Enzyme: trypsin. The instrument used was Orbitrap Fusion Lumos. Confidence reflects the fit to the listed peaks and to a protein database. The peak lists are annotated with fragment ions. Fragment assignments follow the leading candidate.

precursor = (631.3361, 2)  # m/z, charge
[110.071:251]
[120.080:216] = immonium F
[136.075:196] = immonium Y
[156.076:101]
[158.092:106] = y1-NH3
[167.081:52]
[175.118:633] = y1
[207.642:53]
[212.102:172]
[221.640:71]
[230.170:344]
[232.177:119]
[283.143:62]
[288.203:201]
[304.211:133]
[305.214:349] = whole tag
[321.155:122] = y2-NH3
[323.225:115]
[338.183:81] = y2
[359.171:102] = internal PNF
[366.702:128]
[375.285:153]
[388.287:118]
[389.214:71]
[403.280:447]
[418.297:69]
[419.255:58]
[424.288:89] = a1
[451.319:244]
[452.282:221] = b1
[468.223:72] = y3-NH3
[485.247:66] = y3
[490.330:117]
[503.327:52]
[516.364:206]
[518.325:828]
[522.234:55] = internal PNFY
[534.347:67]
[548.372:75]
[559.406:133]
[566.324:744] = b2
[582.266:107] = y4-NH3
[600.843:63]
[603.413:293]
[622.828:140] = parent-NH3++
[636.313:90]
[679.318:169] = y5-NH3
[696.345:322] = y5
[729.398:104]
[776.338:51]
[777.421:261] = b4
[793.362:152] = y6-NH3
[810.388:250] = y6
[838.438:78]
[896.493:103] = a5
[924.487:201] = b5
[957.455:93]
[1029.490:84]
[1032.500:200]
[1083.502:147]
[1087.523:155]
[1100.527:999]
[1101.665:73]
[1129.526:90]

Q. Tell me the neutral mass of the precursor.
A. Neutral mass = 2 × (m/z − 1.00728) = 1260.658 Da.

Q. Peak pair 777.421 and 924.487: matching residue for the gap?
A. A difference of 147.066 is observed; it matches phenylalanine (F), residue mass 147.068.

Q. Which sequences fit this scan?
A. [TMTpro]-FNPNFYR
Confidence: 98%

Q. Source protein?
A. Ubiquitin-conjugating enzyme E2 Z (Ube2z, Q3UE37), residues 179 to 185.

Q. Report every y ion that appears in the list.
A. y1, y2, y3, y5 and y6.